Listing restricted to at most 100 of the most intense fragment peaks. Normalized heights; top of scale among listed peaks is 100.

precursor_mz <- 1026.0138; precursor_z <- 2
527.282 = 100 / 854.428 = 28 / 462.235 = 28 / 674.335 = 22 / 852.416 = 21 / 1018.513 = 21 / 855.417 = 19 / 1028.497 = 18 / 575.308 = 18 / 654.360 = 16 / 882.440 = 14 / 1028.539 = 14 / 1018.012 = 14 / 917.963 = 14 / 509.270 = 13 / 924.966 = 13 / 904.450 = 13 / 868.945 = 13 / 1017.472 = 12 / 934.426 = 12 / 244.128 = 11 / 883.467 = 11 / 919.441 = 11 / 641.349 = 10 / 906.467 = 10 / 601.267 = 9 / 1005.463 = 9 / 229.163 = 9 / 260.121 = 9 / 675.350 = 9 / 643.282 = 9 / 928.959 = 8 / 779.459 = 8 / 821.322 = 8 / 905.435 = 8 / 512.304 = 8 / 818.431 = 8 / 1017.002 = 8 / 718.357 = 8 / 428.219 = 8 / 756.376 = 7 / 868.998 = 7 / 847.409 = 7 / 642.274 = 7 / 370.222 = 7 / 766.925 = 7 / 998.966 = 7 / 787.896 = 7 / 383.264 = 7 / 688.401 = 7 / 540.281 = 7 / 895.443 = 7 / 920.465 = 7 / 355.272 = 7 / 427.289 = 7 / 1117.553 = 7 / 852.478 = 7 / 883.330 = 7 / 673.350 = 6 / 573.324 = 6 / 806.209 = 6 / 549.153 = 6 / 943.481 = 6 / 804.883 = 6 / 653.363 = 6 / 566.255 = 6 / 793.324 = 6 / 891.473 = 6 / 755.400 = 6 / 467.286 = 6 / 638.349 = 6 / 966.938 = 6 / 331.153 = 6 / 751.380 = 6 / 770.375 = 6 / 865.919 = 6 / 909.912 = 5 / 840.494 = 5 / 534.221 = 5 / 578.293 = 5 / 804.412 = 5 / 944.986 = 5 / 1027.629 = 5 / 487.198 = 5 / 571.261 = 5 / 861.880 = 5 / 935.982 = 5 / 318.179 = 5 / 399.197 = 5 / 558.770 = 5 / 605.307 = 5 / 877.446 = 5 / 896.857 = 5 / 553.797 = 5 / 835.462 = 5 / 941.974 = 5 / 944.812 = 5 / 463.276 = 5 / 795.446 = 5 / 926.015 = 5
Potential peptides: {"GILVEEDTEETFLLNNSK": 0.90}
Molecular formula: C89H143N21O34
Calculated monoisotopic mass: 2050.0106 Da
Precursor mass error: +1.2 ppm
Bond coverage: 8 of 17
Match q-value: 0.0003
Neutral mass: 2050.013 Da
Residues whose order the peaks leave open: G1-V4, T8-T11, N15-K18
What each peak is: 462.24 [y4] | 575.31 [y5] | 688.40 [y6] | 835.46 [y7] | 770.38 [y13²⁺] | 383.26 [b4] | 512.30 [b5] | 641.35 [b6] | 756.38 [b7] | 818.43 [y7-NH3] | 355.27 [a4] | 1017.00 [prec-H2O²⁺]

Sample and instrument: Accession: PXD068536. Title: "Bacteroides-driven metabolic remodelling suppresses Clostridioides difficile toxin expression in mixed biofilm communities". This one is from Phocaeicola dorei CL02T00C15. Recorded for this sample: strain: CL02T00C15; medium: SAB+ broth. The protease used was trypsin. MS used: timsTOF Pro.